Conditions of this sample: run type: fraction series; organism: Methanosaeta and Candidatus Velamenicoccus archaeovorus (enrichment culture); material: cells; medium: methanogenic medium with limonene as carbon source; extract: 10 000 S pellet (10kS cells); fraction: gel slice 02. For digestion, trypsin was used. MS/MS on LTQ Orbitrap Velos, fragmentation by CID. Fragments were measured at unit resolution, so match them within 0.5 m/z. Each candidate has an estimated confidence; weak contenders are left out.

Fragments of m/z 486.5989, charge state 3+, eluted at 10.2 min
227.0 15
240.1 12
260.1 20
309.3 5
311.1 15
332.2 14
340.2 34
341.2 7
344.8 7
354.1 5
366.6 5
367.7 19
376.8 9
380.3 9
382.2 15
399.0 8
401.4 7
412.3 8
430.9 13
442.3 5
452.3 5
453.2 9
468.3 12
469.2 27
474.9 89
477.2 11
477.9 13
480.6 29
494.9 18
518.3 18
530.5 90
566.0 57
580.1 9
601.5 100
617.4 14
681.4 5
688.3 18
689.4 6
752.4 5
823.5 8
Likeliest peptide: QQAAAQTAAVSQKR - secure
Elemental formula: C59H104N22O21
Precursor error: +0.2 ppm
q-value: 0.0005
Stretches of unproven order: S11-R14
Labelled peaks: b2-NH3 = 240.1, y5++ = 309.3, b3-NH3 = 311.1, y6++ = 344.8, y10+++ = 354.1, b8-H2O++ = 376.8, y7++ = 380.3, b4-NH3 = 382.2, y12+++ = 401.4, b9-H2O++ = 412.3, y8++ = 430.9, a5 = 442.3, b5-H2O = 452.3, b5-NH3 = 453.2, parent-H2O+++ = 480.6, y9++ = 494.9, y4 = 518.3, y10++ = 530.5, y11++ = 566.0, y12++ = 601.5, y5 = 617.4, b7-H2O = 681.4, y6 = 688.3, y6 iso1 = 689.4, b8-H2O = 752.4